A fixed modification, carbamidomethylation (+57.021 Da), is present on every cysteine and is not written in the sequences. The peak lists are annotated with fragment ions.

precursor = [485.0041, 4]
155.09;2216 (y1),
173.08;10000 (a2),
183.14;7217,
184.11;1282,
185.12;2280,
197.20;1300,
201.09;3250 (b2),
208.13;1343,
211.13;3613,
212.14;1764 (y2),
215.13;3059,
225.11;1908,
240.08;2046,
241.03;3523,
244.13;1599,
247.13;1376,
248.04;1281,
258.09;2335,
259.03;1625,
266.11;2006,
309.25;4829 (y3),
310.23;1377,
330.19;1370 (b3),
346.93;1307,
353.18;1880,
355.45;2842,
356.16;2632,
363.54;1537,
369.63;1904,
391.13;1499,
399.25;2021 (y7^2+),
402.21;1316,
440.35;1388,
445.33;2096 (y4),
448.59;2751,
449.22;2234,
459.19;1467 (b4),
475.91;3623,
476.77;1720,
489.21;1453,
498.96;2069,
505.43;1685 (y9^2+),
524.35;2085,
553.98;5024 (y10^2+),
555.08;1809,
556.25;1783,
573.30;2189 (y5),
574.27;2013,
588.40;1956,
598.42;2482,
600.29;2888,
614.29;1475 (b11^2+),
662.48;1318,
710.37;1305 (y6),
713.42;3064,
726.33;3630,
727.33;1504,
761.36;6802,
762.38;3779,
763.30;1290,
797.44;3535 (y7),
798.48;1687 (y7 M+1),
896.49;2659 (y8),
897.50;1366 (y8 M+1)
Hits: {"SLEEDQEPIVSHQK[Label:13C(6)15N(2)]PGK[Label:13C(6)15N(2)]": 0.99}
Theoretical neutral mass: 1935.9873 Da | Cleavages seen: 13 of 16 | Source protein: Elongin-A (ELOA, Q14241) | Protein's organism: Homo sapiens | Neutral mass: 1935.987 Da | Order taken from the database: S1-L2, D5-E7

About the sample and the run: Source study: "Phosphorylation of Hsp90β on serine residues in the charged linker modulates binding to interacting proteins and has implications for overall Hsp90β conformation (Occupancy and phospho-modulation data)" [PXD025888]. Organism: Homo sapiens. Measured on Orbitrap Fusion. Expect fragment mass errors of up to 0.5 m/z.